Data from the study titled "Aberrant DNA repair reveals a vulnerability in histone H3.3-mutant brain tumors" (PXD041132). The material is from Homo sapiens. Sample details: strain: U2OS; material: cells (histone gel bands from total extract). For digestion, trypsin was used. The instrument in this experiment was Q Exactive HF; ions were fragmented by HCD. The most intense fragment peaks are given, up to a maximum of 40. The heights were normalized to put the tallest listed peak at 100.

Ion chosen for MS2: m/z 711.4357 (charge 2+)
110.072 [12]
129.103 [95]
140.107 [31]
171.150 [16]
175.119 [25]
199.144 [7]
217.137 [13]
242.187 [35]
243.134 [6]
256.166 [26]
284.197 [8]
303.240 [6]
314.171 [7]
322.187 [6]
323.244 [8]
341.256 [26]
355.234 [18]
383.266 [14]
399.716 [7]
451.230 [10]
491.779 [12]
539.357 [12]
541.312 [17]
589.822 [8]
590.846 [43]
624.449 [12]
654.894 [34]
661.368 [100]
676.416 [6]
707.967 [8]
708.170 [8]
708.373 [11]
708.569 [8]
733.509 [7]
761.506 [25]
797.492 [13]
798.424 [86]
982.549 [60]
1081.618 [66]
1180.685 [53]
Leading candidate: IKVVK[Propionyl]HPIFER
Confidence: 0.90
Protein: DnaJ homolog subfamily B member 11 (DNAJB11, Q9UBS4)
Labelled peaks: 661.368 -> y5, 798.424 -> y6, 1081.618 -> y8, 982.549 -> y7, 1180.685 -> y9, 590.846 -> y9²⁺, 242.187 -> b2, 654.894 -> y10²⁺, 341.256 -> b3, 175.119 -> y1, 761.506 -> b6, 541.312 -> y8²⁺, 171.150 -> int(VV-CO), 383.266 -> int(VVK[Propionyl]), 624.449 -> b5, 110.072 -> immonium H, 491.779 -> y7²⁺, 451.230 -> y3, 323.244 -> b3-H2O, 284.197 -> int(VK[Propionyl]), 733.509 -> a6, 199.144 -> int(VV), 399.716 -> y6²⁺, 322.187 -> int(K[Propionyl]H)